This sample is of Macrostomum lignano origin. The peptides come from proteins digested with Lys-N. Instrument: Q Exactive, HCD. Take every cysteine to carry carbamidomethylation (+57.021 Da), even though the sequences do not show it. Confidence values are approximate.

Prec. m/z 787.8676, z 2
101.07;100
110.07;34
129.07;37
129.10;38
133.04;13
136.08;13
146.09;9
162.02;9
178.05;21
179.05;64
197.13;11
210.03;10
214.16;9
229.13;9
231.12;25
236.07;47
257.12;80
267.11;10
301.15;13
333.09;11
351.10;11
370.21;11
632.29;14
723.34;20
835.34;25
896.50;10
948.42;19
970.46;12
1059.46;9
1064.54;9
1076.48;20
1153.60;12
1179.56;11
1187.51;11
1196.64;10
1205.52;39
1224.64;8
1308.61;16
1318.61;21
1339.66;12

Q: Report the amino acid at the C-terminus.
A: C, cysteine.

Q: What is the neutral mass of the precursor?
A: Computed: 1573.721 Da. Method: (m/z − 1.00728) × 2.

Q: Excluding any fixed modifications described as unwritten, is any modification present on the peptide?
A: No reportable modification.

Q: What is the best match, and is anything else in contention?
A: GAQIEQLREQADGC [very high]

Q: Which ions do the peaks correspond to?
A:
mz,ion
101.07,a2
129.07,b2
133.04,imm(C(cam))
179.05,y1
229.13,a3
236.07,y2
257.12,b3
333.09,y3-H2O
351.10,y3
370.21,b4
835.34,y7
896.50,b8
948.42,y8
1059.46,y9-NH3
1076.48,y9
1153.60,b10
1187.51,y10-H2O
1196.64,a11
1205.52,y10
1224.64,b11
1318.61,y11
1339.66,b12

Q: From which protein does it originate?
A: SH3 domain-containing protein (BOX15_Mlig018154g1, A0A267GU25), residues 939 to 952; it is shared, with other genes numbering 3.

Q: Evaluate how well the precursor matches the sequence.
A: The m/z should be 787.8650 in theory, so the error is +3.3 ppm.

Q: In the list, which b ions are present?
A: b2, b3, b4, b8, b10, b11 and b12.

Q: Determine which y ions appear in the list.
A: y1, y2, y3, y7, y8, y9, y10 and y11.